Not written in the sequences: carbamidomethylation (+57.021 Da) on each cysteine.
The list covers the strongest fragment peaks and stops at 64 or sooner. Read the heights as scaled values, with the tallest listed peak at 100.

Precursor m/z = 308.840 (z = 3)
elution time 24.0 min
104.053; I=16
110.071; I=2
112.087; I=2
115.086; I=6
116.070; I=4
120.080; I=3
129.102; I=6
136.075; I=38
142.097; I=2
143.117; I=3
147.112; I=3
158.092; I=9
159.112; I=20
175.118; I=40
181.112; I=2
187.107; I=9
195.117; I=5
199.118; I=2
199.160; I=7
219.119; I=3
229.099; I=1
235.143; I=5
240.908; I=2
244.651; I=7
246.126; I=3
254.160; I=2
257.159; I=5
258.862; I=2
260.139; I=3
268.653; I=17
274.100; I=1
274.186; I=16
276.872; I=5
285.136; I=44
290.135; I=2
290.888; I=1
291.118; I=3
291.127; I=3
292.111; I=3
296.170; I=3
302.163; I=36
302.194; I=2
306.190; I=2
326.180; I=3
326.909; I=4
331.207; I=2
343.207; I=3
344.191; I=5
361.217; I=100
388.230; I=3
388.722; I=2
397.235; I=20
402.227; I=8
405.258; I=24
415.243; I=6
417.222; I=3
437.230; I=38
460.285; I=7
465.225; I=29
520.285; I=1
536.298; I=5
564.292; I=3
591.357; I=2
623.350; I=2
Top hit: MLGSVYVR
Confidence in the match: possible, 50%
Competing matches: something unlisted [possible, 50%]
Precursor neutral mass: 923.498 Da
Peak labels:
* 104.05 = M immonium
* 112.09 = R-17 immonium
* 136.08 = Y immonium
* 158.09 = y1-17
* 175.12 = y1
* 257.16 = y2-17
* 274.19 = y2
* 388.23 = y7-18^2
* 388.72 = y7-17^2
* 397.24 = y7^2
* 623.35 = y5

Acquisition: Material from Homo sapiens was analysed. Conditions of this sample: strain: HEK293; material: cells; method: SILAC labelling; fraction: 08. Fragment ions were generated by HCD.